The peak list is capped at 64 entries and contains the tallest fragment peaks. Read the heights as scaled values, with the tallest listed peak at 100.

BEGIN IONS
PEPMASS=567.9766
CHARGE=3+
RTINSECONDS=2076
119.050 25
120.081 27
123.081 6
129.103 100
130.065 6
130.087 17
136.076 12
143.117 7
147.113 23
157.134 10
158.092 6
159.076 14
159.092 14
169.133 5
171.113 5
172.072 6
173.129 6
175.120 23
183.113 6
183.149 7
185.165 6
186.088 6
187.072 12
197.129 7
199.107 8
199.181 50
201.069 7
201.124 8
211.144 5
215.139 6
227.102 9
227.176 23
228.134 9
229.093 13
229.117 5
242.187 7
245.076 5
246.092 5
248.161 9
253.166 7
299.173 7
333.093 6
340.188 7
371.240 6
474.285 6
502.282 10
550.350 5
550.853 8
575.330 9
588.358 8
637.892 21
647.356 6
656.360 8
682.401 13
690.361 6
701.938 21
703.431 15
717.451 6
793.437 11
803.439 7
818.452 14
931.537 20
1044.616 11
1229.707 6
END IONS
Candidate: MNGGINALLDTWIRK
Est. probability: 99%
Error: +2.8 ppm | Bonds covered: 7 of 14 | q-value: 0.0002 | Precursor neutral mass: 1700.908 Da | Order not shown by the fragments: M1-N2, G3-I5, N6-A7, T11-R14
Fragment matches: 129.103 is y1-H2O, 130.087 is y1-NH3, 147.113 is y1, 159.092 is imm W, 246.092 is b2, 703.431 is y5, 818.452 is y6, 931.537 is y7, 1044.616 is y8, 1229.707 is y10

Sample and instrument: Species of origin: Nitrospira moscoviensis. Conditions of this sample: strain: M-1; genome: NZ_CP011801.1; material: cells; medium: NOB mineral salts medium with nitrite; setting: membrane bioreactor, steady state; extract: membrane protein fraction (DDM solubilised). The protein sample was treated with trypsin for digestion. Spectrometer: Q Exactive.